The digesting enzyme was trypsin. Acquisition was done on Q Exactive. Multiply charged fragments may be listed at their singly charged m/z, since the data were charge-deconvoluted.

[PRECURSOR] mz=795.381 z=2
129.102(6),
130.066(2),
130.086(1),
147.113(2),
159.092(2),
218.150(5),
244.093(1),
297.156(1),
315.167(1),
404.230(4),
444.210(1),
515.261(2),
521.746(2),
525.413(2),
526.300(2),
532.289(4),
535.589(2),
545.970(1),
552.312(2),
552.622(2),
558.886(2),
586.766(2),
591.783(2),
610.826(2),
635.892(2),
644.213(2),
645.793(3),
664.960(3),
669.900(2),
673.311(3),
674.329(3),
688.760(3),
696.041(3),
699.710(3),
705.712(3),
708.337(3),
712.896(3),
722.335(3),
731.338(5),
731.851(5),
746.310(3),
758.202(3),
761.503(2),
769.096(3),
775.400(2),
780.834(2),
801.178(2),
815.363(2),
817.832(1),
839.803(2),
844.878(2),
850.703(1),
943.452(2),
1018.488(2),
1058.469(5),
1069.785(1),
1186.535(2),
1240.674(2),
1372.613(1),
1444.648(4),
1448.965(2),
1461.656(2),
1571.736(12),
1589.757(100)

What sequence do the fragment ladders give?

The precursor m/z of 795.381 at charge 2+ translates to a neutral mass of 1588.747 Da.

y ions, from the C-terminus, starting at water plus a proton (19.018):
y1 147.113: +128.095 = K
y2 218.150: +71.037 = A
y3 404.230: +186.080 = W
y4 532.289: +128.059 = Q
y6 775.400: +243.111 = possibly D + K, or G + W
y8 1018.488: +243.088 = possibly D + Q, or E + N, or G + W
y? 1461.656: +443.168 = an open gap
Subtract the last y ion from the whole peptide (MH+): 128.10 = K

Take a proton (1.007) as the start and read the b series from the N-terminus:
b? 315.167: +314.160 = possibly K + W
b? 444.210: +129.043 = E
b? 815.363: +371.153 = an open gap
b? 943.452: +128.089 = K
b? 1058.469: +115.017 = D
b? 1186.535: +128.066 = Q
b? 1372.613: +186.078 = W
From the last b ion to the whole peptide (MH+, less water): 199.13 = possibly A + K

The complement of y 1461.656 lies 186.06 from b 315.167: possibly W, or A + D, or E + G
The complement of y 1018.488 lies 128.06 from b 444.210: Q

That gives K[gap 186.06]EQ[gap 243.088]KDQWAK; these steps do not settle the rest.

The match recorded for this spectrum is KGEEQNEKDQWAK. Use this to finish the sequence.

GE accounts for the 186.06 gap (calc. 186.064).
NE accounts for the 243.088 gap (calc. 243.086).
Whole peptide: calculated 1588.748 Da, measured 1588.747.

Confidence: 99%
Annotated peaks: y1 (147.113), y2 (218.150), y3 (404.230), y4 (532.289), y6 (775.400), y8 (1018.488), y12 (1461.656), y12^2+ (731.338), b3 (315.167), b4 (444.210), b7 (815.363), b8 (943.452), b9 (1058.469), b10 (1186.535), b11 (1372.613), b12^2+ (722.335), y1-H2O (129.102), y1-NH3 (130.086), y4-NH3 (515.261), y12-NH3 (1444.648), b3-H2O (297.156), parent (1589.757), imm. W (159.092)